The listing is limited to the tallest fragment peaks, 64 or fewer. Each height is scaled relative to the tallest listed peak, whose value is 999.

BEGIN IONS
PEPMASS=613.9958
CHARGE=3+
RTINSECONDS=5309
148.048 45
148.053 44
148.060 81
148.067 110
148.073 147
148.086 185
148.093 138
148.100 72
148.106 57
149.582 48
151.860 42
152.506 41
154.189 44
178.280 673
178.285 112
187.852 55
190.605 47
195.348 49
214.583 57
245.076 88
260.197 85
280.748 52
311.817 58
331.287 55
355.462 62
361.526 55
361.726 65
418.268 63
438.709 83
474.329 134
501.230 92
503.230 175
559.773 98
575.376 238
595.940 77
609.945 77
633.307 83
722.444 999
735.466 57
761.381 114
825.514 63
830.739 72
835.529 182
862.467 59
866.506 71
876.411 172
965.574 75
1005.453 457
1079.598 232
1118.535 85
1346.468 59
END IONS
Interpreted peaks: 245.076 [internal DE] | 260.197 [y2] | 361.726 [y6++] | 418.268 [y7++] | 438.709 [b7++] | 474.329 [y4] | 501.230 [b4] | 503.230 [b8++] | 559.773 [b9++] | 575.376 [y5] | 633.307 [b10++] | 722.444 [y6] | 761.381 [b6] | 835.529 [y7] | 876.411 [b7] | 1005.453 [b8] | 1079.598 [y9] | 1118.535 [b9]
Putative peptide: NKEELFDEIFTTLLK
Chance of being right: 98%
Share of listed intensity explained: 54%
Cleavages seen: 8 of 14
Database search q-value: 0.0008
Source protein: Uncharacterized HTH-type transcriptional regulator YhgD (yhgD, P32398)
Stretches of unproven order: N1-E4, L5-F6, T12-L13, L14-K15

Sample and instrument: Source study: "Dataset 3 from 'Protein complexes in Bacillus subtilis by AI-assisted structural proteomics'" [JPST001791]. The analysed material came from Bacillus subtilis subsp. subtilis str. 168. The protease here was trypsin. Data acquired on Orbitrap Fusion Lumos.